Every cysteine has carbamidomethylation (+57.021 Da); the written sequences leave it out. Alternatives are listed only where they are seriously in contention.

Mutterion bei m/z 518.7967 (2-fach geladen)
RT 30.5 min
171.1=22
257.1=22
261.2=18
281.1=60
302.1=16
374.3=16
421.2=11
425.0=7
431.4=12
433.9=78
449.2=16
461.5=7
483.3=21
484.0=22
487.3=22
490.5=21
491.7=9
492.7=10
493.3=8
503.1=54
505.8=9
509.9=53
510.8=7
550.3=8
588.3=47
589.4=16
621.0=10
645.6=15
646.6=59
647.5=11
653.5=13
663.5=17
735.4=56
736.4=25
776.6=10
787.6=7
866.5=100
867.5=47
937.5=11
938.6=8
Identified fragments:
261.2  y2+ +NK
374.3  y3+ +L
487.3  y4+ +I
588.3  y5+ +T
735.4  y6+ +F
866.5  y7+ +M
433.9  y7++
937.5  y8+ +A
171.1  b2+ +VA
302.1  b3+ +M
449.2  b4+ +F
550.3  b5+ +T
663.5  b6+ +I
425.0  y7-H2O++
421.2  a4+
509.9  prec-H2O++
589.4  y5+ iso1
736.4  y6+ iso1
867.5  y7+ iso1
938.6  y8+ iso1
Best candidate: VAMFTILNK (very high)
Chemical formula: C48H81N11O12S | Monoisotopic mass: 1035.5787 Da | Mass error: +0.2 ppm | Explained intensity: 60% | Bonds covered: 7 of 8 | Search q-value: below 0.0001 | Observed mass: 1035.579 Da | Stretches of unproven order: N8-K9

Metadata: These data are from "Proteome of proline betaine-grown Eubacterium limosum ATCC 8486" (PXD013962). The sample analysed here came from Eubacterium limosum. Sample conditions: strain: ATCC 8486; material: cells; medium: defined medium with 50 mM proline betaine; treatment: growth substrate proline betaine. Enzymatic digestion was performed using trypsin. The measurements were made on Orbitrap Fusion. Fragments were measured at unit resolution, so match them within 0.5 m/z.